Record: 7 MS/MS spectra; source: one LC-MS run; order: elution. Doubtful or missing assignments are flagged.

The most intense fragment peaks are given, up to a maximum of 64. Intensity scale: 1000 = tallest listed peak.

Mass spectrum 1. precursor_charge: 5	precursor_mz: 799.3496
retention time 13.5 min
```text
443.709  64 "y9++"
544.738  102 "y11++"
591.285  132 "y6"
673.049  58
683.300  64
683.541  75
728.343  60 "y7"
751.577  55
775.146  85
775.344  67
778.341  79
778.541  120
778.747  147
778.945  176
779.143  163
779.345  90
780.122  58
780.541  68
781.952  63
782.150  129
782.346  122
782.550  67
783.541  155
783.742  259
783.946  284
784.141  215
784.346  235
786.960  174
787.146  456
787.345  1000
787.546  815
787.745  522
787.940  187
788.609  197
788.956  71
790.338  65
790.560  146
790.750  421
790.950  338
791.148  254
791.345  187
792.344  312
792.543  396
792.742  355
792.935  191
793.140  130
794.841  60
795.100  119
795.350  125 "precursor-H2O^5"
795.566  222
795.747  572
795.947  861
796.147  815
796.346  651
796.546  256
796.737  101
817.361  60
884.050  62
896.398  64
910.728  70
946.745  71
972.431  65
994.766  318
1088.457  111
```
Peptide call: Q[Deamidated]GSHHEQSVDRSGHSGSHHSHTTSQGRSDASHGQSGSR isolated at M+2
Est. probability: 25%
Alternative assignments: QGSHHEQSVDRSGHSGSHHSHTTSQ[Deamidated]GRSDASHGQSGSR isolated at M+2 15%; QGSHHEQSVDRSGHSGSHHSHTTSQGRSDASHGQSGSR isolated at M+3 10%; QGSHHEQ[Deamidated]SVDRSGHSGSHHSHTTSQGRSDASHGQSGSR isolated at M+2 10%; other 40%

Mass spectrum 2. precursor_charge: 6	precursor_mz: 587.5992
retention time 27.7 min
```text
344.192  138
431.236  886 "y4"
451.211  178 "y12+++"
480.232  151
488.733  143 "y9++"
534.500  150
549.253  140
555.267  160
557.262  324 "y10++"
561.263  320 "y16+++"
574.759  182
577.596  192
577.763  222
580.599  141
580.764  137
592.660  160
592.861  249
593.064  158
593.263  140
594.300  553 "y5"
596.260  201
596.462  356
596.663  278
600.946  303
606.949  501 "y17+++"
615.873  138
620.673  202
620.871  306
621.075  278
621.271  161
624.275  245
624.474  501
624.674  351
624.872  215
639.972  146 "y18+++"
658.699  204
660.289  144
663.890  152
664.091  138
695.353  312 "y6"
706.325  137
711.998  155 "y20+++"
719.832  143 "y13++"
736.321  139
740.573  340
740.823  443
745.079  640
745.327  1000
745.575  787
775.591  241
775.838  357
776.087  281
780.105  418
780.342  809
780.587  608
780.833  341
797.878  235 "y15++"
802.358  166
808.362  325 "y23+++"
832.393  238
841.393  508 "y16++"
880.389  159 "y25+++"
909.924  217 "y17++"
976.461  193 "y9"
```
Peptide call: TAGRRGSGHSESSDSEVHSGVSHTHSGHTYGQAR isolated at M+2
Est. probability: 90%
Alternative assignments: none close
Calculated monoisotopic mass: 3517.5816 Da
Bond coverage: 14 of 33

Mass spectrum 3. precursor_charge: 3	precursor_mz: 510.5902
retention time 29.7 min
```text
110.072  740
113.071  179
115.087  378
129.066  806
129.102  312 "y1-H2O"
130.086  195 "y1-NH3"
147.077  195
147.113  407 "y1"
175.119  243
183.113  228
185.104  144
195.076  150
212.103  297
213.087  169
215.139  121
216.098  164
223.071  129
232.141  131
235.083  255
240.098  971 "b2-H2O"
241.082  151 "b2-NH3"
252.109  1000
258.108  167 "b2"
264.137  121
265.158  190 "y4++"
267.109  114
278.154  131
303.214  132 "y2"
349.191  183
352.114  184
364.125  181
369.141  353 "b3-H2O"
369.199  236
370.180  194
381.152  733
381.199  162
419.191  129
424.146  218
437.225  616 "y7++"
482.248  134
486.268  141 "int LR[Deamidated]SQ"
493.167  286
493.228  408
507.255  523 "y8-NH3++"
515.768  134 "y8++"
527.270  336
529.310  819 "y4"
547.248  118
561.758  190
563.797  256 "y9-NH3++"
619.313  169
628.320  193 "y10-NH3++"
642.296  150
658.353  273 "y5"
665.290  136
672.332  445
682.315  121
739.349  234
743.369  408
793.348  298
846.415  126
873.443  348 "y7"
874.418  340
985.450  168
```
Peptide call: EQELR[Deamidated]SQEPERK
Est. probability: 90%
Alternative assignments: none close
Calculated monoisotopic mass: 1528.7481 Da
Bond coverage: 7 of 11

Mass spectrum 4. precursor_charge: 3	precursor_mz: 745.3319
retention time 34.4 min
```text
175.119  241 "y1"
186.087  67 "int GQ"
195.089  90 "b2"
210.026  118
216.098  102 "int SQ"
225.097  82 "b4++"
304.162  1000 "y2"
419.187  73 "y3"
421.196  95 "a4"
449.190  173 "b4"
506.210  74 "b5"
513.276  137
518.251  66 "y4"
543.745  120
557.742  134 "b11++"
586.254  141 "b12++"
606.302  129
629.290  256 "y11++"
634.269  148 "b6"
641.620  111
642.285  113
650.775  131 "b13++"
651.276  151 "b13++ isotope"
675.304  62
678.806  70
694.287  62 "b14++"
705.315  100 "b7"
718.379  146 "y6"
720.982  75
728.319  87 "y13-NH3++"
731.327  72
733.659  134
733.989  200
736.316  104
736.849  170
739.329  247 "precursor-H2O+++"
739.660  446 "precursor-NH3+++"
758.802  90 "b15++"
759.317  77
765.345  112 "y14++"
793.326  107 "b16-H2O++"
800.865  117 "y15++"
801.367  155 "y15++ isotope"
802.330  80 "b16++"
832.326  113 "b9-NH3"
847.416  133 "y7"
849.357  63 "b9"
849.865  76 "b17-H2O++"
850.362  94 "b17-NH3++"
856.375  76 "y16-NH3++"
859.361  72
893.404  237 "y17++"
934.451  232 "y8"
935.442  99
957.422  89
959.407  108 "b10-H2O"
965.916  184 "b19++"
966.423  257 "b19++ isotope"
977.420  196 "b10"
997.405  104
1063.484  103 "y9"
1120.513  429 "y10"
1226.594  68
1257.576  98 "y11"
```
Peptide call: GHTH[Oxidation]GQAGSQHGESESIVDER
Est. probability: 65%
Alternative assignments: GH[Oxidation]THGQAGSQHGESESIVDER 10%; other 25%

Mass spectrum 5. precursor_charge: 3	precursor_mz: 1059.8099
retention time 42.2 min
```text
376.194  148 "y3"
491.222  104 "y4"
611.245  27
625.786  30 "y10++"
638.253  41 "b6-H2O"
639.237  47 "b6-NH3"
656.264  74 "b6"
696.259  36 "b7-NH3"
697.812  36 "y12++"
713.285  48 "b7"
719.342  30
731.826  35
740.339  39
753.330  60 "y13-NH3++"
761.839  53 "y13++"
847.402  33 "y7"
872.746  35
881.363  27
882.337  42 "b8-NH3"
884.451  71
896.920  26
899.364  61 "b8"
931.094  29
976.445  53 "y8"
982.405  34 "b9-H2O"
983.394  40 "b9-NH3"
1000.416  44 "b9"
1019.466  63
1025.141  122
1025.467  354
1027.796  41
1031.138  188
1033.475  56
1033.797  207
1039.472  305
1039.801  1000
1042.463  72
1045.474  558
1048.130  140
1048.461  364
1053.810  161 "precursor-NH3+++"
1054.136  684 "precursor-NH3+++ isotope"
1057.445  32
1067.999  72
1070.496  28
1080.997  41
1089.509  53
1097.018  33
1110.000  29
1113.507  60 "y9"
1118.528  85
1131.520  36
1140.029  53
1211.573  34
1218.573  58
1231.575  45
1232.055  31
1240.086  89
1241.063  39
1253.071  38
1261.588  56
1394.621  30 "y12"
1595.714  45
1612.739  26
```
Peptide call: QSESSHGWTGPSTGVRQGSHHEQ[Deamidated]ARDNSR isolated at M+1
Est. probability: 85%
Alternative assignments: QSESSHGWTGPSTGVRQGSHHEQARDN[Deamidated]SR isolated at M+1 5%
Calculated monoisotopic mass: 3175.4164 Da
Bond coverage: 12 of 28

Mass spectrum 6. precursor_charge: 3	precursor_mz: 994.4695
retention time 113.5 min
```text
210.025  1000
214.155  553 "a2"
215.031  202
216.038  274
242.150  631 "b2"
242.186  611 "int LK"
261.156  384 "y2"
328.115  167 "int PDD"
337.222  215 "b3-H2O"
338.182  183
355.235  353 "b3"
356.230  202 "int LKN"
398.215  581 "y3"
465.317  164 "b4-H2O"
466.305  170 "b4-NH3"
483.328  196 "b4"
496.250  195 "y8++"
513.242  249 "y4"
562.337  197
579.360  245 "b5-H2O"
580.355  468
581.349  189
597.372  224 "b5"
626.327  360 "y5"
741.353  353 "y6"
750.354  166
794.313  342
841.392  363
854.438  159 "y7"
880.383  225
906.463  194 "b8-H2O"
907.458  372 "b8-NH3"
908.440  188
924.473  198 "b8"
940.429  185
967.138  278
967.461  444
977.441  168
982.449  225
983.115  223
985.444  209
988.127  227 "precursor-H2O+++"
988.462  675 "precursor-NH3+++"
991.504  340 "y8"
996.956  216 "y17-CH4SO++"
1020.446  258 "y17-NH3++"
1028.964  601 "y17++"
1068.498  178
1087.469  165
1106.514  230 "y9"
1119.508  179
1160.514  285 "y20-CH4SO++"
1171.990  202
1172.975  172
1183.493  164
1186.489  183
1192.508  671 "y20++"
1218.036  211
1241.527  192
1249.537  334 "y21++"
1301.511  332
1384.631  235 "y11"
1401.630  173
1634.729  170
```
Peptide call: QILKNPDDPDM[Oxidation]VDVFMDHLDIDHNK isolated at M+1
Est. probability: 65%
Alternative assignments: QILKNPDDPDMVDVFM[Oxidation]DHLDIDHNK isolated at M+1 20%; QILKNPDDP[Oxidation]DMVDVFMDHLDIDHNK isolated at M+1 10%

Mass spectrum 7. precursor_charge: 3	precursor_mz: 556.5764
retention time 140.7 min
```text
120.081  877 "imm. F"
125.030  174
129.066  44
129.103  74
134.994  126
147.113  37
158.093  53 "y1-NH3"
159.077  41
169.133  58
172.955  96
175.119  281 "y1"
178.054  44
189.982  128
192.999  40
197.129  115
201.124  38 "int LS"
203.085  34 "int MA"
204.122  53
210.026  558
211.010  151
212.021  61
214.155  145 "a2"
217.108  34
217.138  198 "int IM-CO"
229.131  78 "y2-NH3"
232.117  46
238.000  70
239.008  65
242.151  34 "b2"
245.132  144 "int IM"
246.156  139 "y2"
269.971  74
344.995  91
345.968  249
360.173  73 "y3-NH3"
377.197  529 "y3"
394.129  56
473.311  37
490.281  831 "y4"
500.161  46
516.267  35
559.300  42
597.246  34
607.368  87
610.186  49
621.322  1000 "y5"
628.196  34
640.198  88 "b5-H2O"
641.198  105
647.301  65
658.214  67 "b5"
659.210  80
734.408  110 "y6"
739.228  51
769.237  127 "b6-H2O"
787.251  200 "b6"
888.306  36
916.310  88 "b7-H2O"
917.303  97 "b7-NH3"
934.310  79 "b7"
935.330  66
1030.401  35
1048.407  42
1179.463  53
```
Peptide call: QLSFEEFIMLMAR with an iron(III) ion in place of three protons (+52.911 Da) (unlocalised)
Est. probability: 90%
Alternative assignments: none close

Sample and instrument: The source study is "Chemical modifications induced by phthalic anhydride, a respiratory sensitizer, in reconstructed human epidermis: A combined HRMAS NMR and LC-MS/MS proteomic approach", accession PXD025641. The sample was prepared from Homo sapiens. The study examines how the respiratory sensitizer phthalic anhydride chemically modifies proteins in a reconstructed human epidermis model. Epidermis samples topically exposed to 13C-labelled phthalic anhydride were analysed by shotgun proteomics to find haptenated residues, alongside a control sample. The sample: material: reconstructed human epidermis. Digestion protease: trypsin. Data acquired on Q Exactive HF.